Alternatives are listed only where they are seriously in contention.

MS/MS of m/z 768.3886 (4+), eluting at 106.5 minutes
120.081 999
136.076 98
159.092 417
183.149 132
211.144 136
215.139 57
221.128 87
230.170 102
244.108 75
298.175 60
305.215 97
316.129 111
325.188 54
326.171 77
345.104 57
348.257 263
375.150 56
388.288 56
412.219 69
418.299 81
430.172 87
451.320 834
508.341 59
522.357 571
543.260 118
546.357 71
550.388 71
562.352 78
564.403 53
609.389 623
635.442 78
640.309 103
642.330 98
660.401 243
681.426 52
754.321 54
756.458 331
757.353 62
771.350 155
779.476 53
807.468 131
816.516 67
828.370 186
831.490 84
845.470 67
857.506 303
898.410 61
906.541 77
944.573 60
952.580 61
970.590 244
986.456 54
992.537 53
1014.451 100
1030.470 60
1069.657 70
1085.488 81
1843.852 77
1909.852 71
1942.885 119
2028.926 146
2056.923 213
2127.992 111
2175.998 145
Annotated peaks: Imm-F = 120.081; Imm-W = 159.092; internal PL-CO = 183.149; internal PL = 211.144; internal LT = 215.139; internal GW = 244.108; internal PLS = 298.175; tag ion = 305.215; b2 = 316.129; internal NPL = 325.188; internal DPL = 326.171; internal MGW = 375.150; internal PLSN = 412.219; b3 = 430.172; y1 = 451.320; y2 = 522.357; internal PLSNM = 543.260; y3 = 609.389; b5 = 640.309; internal PLSNMV = 642.330; b6-NH3 = 754.321; y4 = 756.458; b6 = 771.350; b7 = 828.370; y5 = 857.506; y6-H2O = 952.580; y6 = 970.590; a8 = 986.456; b8 = 1014.451; y7 = 1069.657; b9 = 1085.488
Ranking:
* WENPLMGWASTADPLSNMVLTFSAK[TMTpro] (prob. 0.99)
PTMs: a TMTpro tag on K25 | Chemical formula: C133[13C]7H213N31[15N]2O40S2 | Monoisotopic mass: 3069.5265 Da | Error: -0.4 ppm | Explained intensity: 67% | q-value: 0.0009 | From protein: NADH dehydrogenase [ubiquinone] iron-sulfur protein 4, mitochondrial (Ndufs4, Q5XIF3) | Neutral mass: 3069.525 Da | Residues the ladder does not order: W1-E2, P4-L5, S10-M18

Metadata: Derived from Rattus norvegicus. Conditions of this sample: material: hippocampus; time: young adult (8 weeks old at start); tmt mix: ethanol gavage and water gavage rats; fraction: 16. The protease used was trypsin. These spectra were measured on Q Exactive HF.